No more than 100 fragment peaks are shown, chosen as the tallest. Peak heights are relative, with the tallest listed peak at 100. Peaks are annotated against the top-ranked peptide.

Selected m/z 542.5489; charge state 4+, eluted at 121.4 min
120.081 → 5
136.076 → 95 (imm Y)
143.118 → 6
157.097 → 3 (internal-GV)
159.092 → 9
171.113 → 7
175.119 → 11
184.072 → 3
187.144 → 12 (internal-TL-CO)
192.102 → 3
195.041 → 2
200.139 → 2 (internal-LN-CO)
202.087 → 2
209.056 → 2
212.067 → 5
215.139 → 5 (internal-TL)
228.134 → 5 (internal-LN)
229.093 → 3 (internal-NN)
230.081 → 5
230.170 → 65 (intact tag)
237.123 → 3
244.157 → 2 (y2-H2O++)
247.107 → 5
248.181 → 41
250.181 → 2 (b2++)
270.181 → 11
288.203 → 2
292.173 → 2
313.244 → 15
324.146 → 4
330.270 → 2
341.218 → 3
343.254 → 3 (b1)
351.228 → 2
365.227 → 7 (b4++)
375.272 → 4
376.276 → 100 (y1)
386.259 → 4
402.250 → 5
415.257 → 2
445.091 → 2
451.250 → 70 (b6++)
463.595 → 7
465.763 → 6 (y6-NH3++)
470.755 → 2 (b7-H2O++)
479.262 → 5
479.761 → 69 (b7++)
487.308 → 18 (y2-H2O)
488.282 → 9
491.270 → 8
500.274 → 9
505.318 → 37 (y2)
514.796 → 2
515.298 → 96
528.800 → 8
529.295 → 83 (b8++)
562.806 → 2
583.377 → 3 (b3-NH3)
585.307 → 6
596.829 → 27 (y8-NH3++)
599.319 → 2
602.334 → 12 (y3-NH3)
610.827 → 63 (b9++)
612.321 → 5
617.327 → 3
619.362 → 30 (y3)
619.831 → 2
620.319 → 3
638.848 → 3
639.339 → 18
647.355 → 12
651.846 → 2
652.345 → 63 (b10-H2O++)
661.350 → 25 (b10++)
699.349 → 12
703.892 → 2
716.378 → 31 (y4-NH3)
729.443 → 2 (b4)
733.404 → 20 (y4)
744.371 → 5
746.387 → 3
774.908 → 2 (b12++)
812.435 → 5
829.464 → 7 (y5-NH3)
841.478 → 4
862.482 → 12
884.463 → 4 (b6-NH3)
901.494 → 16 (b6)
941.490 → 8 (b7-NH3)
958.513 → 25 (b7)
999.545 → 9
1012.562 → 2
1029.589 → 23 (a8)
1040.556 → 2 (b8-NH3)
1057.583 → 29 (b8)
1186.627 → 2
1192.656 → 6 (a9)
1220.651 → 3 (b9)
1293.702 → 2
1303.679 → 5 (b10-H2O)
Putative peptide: [TMT6plex]-LRTEGDGVYTLNNEK[TMT6plex]
Probability: 0.99
Modified residues: a TMT 6/10/11-plex tag on the N-terminus and a TMT 6/10/11-plex tag on K15
Formula: C88[13C]8H157N23[15N]2O31
Mass error: -1.0 ppm
Bond coverage: 12 of 14
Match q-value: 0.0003
Organism: Homo sapiens
Neutral mass: 2166.166 Da
Order not shown by the fragments: T3-E4, G5-D6

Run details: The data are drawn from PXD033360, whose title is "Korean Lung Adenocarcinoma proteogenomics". Taxonomy: Homo sapiens. Recorded for this sample: material: lung tissue; clinical group: never-smoker lung adenocarcinoma without EGFR or ALK alteration; extract: tryptic peptides, high-pH reversed-phase fraction, global proteome; fraction: 15. Digest: trypsin. Fragment spectra were generated by HCD and measured on Q Exactive.